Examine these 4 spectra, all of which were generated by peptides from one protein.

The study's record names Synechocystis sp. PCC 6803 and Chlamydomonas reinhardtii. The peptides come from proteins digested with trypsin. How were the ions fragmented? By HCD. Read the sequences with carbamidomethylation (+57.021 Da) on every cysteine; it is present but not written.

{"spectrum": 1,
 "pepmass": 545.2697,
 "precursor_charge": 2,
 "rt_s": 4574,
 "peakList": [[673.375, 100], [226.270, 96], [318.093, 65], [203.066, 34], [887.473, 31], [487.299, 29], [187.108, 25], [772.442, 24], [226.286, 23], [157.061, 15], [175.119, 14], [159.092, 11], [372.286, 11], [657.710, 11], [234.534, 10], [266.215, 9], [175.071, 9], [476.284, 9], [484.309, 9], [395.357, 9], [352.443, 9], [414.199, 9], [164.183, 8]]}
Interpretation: SDDVWQALR - near certain
Fragment annotation: 159.092 -> Imm-W, 175.071 -> a2, 175.119 -> y1, 203.066 -> b2, 318.093 -> b3, 487.299 -> y4, 673.375 -> y5, 772.442 -> y6, 887.473 -> y7

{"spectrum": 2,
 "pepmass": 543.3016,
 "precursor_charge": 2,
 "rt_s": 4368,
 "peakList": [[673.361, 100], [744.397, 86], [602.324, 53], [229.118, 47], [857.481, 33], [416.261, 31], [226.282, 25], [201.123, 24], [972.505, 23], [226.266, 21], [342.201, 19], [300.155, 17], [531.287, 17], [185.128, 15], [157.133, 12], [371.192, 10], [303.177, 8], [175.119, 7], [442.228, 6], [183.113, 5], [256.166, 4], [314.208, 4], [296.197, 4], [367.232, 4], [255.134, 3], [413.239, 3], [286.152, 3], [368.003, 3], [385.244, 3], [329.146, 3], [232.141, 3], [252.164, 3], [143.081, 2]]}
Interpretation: LDLAAADLAGR - near certain
Fragment annotation: 143.081 -> internal AA, 157.133 -> internal LA-CO, 175.119 -> y1, 185.128 -> internal LA, 201.123 -> a2, 229.118 -> b2, 232.141 -> y2, 256.166 -> internal LAA, 286.152 -> y3-NH3, 300.155 -> internal DLA, 303.177 -> y3, 314.208 -> a3, 329.146 -> internal AAAD, 342.201 -> b3, 371.192 -> internal DLAA, 385.244 -> a4, 413.239 -> b4, 416.261 -> y4, 531.287 -> y5, 602.324 -> y6, 673.361 -> y7, 744.397 -> y8, 857.481 -> y9, 972.505 -> y10

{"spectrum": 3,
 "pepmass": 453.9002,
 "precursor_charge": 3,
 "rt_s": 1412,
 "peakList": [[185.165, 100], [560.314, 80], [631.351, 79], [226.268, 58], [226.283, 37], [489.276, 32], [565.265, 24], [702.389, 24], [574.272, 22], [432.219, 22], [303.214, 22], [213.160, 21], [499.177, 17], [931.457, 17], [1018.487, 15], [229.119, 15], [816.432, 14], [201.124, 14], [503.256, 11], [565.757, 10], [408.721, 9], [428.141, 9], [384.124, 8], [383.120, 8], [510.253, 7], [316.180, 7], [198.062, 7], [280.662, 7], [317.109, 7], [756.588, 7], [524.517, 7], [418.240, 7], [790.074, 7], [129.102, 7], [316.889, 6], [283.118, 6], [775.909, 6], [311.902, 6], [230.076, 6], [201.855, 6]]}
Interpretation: LVESDNAAAADRK - near certain
Fragment annotation: 129.102 -> y1-H2O, 185.165 -> a2, 201.124 -> internal VE-CO, 213.160 -> b2, 229.119 -> internal VE, 230.076 -> internal DN, 280.662 -> y5^2, 303.214 -> y2, 316.180 -> y6^2, 317.109 -> internal SDN, 408.721 -> y8^2, 418.240 -> y3, 489.276 -> y4, 560.314 -> y5, 565.265 -> y11-H2O^2, 565.757 -> y11-NH3^2, 574.272 -> y11^2, 631.351 -> y6, 702.389 -> y7, 816.432 -> y8, 931.457 -> y9, 1018.487 -> y10

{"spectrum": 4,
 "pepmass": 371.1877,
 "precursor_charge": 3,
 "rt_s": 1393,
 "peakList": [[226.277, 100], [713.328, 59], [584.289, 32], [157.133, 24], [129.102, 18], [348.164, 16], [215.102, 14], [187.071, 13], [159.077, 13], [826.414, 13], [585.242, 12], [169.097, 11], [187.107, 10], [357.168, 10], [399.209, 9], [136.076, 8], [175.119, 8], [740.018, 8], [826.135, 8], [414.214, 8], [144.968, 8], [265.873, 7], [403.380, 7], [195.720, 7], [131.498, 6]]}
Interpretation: VDALEGQHSR - near certain
Fragment annotation: 175.119 -> y1, 187.107 -> a2, 215.102 -> b2, 348.164 -> y6-H2O^2, 357.168 -> y6^2, 399.209 -> y3, 584.289 -> y5, 713.328 -> y6, 826.414 -> y7

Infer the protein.
Uncharacterized protein (CHLRE_18g749797v5, A0A2K3CNK3, Chlamydomonas reinhardtii).